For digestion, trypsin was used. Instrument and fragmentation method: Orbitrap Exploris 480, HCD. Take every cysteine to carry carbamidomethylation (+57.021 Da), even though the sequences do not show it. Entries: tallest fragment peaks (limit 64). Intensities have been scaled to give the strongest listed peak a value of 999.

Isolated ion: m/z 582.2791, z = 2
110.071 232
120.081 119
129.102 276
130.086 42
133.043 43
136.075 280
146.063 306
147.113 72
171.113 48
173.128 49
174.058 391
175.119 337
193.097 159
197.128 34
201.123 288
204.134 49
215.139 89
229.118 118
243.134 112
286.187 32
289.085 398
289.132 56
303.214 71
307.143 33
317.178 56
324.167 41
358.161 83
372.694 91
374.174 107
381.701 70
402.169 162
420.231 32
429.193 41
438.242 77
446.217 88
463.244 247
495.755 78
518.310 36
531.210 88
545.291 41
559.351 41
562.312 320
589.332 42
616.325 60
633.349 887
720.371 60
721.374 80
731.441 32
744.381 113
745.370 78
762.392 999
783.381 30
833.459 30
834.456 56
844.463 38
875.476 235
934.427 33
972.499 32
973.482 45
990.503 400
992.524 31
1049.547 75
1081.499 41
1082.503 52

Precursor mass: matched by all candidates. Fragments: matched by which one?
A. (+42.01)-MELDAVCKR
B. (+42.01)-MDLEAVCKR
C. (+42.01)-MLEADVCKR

B

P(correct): 99%
Labelled peaks: 133.04 is imm(C(cam)), 146.06 is a1, 171.11 is AV internal, 174.06 is b1, 175.12 is y1, 201.12 is DL-28 internal, 215.14 is LE-28 internal, 229.12 is DL internal, 243.13 is LE internal, 286.19 is y2-17, 289.09 is b2, 289.13 is CK internal, 303.21 is y2, 317.18 is y5(2+), 358.16 is DLE internal, 372.69 is y6-18(2+), 374.17 is a3, 381.70 is y6(2+), 402.17 is b3, 438.24 is y7(2+), 446.22 is y3-17, 463.24 is y3, 495.76 is y8(2+), 531.21 is b4, 545.29 is y4-17, 562.31 is y4, 616.33 is y5-17, 633.35 is y5, 744.38 is y6-18, 745.37 is y6-17, 762.39 is y6, 875.48 is y7, 972.50 is y8-18, 973.48 is y8-17, 990.50 is y8